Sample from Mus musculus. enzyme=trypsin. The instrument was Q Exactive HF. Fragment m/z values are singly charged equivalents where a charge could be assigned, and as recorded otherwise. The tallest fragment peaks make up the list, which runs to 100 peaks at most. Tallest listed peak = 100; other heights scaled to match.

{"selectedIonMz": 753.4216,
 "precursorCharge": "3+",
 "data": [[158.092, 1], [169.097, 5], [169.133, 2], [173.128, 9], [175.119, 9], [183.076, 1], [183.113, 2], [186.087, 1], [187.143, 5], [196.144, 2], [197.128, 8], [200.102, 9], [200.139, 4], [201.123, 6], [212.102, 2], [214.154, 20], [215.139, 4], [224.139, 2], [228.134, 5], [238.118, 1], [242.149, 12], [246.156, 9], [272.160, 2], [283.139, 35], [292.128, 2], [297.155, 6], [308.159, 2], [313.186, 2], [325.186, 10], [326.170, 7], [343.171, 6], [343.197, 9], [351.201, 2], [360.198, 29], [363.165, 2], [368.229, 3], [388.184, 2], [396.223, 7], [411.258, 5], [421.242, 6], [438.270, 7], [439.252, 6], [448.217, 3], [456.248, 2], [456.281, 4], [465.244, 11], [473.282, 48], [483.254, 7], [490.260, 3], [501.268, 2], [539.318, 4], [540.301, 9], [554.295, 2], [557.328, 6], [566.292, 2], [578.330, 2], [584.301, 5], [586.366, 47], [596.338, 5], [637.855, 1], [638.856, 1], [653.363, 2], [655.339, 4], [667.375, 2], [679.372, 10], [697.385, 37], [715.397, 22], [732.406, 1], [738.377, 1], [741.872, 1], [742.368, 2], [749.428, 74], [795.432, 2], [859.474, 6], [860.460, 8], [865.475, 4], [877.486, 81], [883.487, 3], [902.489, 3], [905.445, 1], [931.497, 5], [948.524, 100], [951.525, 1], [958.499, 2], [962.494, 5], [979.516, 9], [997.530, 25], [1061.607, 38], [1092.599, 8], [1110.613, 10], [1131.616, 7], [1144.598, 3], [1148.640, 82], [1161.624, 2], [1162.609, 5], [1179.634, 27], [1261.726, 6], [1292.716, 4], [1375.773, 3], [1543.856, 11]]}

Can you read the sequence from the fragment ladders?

Charge 3+ and m/z 753.4216 put the neutral mass of the precursor at 2257.243 Da.

The y ions, taken from the C-terminus, build up from water plus a proton (19.018):
y1 175.119: +156.101 = R
y2 246.156: +71.037 = A
y3 360.198: +114.042 = N
y4 473.282: +113.084 = L/I
y5 586.366: +113.084 = L/I
y6 749.428: +163.062 = Y
y7 877.486: +128.058 = Q
y8 948.524: +71.038 = A
y9 1061.607: +113.083 = L/I
y10 1148.640: +87.033 = S
y11 1261.726: +113.086 = L/I
y12 1375.773: +114.047 = N
y14 1543.856: +168.083 = a gap (could be A + P, in either order)
Gap from the last y ion to MH+: 714.39 = a gap, left open

b ladder (N-terminus first), start = proton (1.007):
b2 242.149: +241.142 = a gap (could be L/I + Q, in either order)
b3 343.197: +101.048 = T
b4 456.281: +113.084 = L/I
b5 557.328: +101.047 = T
b7 715.397: +158.069 = a gap (could be A + S, or G + T, in either order)
b9 883.487: +168.090 = a gap (could be A + P, in either order)
b10 997.530: +114.043 = N
b11 1110.613: +113.083 = L/I

Putting the steps together: <241.142>TLT<158.069><168.090>NLSLAQYLLNAR. This is not a full sequence. Any L could be I.

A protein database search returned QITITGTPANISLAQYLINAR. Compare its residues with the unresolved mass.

QI accounts for the 241.142 gap (calc. 241.143).
GT accounts for the 158.069 gap (calc. 158.069).
PA accounts for the 168.090 gap (calc. 168.090).
Total: 2257.243 Da calculated, 2257.243 Da from the precursor.

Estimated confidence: 99%
Assignments: 158.092 y(1)-NH3; 169.097 internal-PA; 173.128 internal-IS-CO; 175.119 y(1); 183.113 internal-IS-H2O; 186.087 internal-AN; 187.143 internal-IT-CO; 197.128 internal-IT-H2O; 200.102 internal-AQ; 200.139 internal-NI-CO; 201.123 internal-IS; 214.154 a(2); 215.139 internal-IT; 224.139 b(2)-H2O; 228.134 internal-NI; 242.149 b(2); 246.156 y(2); 272.160 internal-ITG; 283.139 internal-PAN; 292.128 internal-QY; 313.186 internal-LAQ; 325.186 b(3)-H2O; 326.170 b(3)-NH3; 343.171 y(3)-NH3; 343.197 b(3); 360.198 y(3); 363.165 internal-AQY; 396.223 internal-PANI; 438.270 b(4)-H2O; 456.281 b(4); 473.282 y(4); 483.254 internal-PANIS; 539.318 b(5)-H2O; 540.301 b(5)-NH3; 557.328 b(5); 586.366 y(5); 596.338 b(6)-H2O; 697.385 b(7)-H2O; 715.397 b(7); 732.406 y(6)-NH3; 749.428 y(6); 860.460 y(7)-NH3; 865.475 b(9)-H2O; 877.486 y(7); 883.487 b(9); 931.497 y(8)-NH3; 948.524 y(8); 979.516 b(10)-H2O; 997.530 b(10); 1061.607 y(9); 1092.599 b(11)-H2O; 1110.613 b(11); 1131.616 y(10)-NH3; 1148.640 y(10); 1179.634 b(12)-H2O; 1261.726 y(11); 1292.716 b(13)-H2O; 1375.773 y(12); 1543.856 y(14)